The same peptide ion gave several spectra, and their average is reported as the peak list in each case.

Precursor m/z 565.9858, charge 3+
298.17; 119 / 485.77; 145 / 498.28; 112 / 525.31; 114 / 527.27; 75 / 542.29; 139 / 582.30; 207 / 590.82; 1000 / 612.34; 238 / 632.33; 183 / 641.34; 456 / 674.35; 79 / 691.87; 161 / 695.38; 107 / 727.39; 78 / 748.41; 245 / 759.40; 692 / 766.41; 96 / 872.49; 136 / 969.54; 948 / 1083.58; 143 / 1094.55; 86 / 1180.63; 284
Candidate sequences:
1) SIITTPNPIFSHLAGK, probability 0.99
Mods: none
Chemical formula: C78H126N20O22
Intensity explained: 90%
Backbone bonds with an ion: 10 of 15
Order taken from the database: S1-I2, H12-K16
Marked peaks: 498.28: b5-H2O, 525.31: y5, 542.29: y10^2+, 582.30: y11-NH3^2+, 590.82: y11^2+, 612.34: y6, 632.33: y12-H2O^2+, 641.34: y12^2+, 691.87: y13^2+, 695.38: internal-PIFSHL, 727.39: b7, 748.41: y14^2+, 759.40: y7, 872.49: y8, 969.54: y9, 1083.58: y10, 1180.63: y11

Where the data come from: Material from Zea mays was analysed. Fragmentation: CID.